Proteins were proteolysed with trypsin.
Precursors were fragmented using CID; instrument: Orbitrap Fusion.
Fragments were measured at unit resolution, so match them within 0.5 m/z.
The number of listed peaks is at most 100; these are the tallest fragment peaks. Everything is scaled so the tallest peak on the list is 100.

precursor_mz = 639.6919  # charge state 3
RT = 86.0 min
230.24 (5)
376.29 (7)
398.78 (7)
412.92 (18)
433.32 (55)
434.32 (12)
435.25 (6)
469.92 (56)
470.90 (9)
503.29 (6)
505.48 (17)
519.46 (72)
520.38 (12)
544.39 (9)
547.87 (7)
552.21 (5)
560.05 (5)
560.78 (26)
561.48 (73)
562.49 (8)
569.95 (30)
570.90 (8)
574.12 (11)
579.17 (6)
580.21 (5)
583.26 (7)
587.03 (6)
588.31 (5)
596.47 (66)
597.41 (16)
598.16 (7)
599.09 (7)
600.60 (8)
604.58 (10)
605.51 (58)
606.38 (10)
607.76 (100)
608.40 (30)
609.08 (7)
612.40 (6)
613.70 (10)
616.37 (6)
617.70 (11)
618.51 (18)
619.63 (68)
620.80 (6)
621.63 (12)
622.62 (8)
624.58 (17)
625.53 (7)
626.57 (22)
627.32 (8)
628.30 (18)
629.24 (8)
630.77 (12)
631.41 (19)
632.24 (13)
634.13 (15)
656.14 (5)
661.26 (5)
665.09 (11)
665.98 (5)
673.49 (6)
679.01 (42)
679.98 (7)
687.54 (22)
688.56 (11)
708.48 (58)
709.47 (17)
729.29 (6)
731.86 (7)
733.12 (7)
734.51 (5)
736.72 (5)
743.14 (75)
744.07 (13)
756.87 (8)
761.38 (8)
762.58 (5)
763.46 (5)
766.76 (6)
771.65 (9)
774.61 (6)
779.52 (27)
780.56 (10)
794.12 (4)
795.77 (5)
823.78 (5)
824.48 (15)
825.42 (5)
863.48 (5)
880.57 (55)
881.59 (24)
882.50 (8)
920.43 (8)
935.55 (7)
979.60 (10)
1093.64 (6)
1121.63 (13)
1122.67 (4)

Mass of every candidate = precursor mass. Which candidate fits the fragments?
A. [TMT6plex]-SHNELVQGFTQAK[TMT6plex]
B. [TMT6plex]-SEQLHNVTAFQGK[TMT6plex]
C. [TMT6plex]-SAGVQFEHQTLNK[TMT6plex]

B - [TMT6plex]-SEQLHNVTAFQGK[TMT6plex]. Count the b and y ions that match: 7 for A, 20 for B and 6 for C.

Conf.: 0.99
Annotated peaks: y1 376.29; b5++ 412.92; y2 433.32; y2 13C 434.32; b6++ 469.92; b7++ 519.46; y3-NH3 544.39; y3 561.48; y3 13C 562.49; b8++ 569.95; b9-H2O++ 596.47; b9++ 605.51; b10++ 679.01; b4 687.54; b4 13C 688.56; y4 708.48; y4 13C 709.47; b11++ 743.14; b12++ 771.65; y5 779.52; y5 13C 780.56; b5 824.48; b5 13C 825.42; y6 880.57; y6 13C 881.59; y7 979.60; y8 1093.64; b8-NH3 1121.63; b8-NH3 13C 1122.67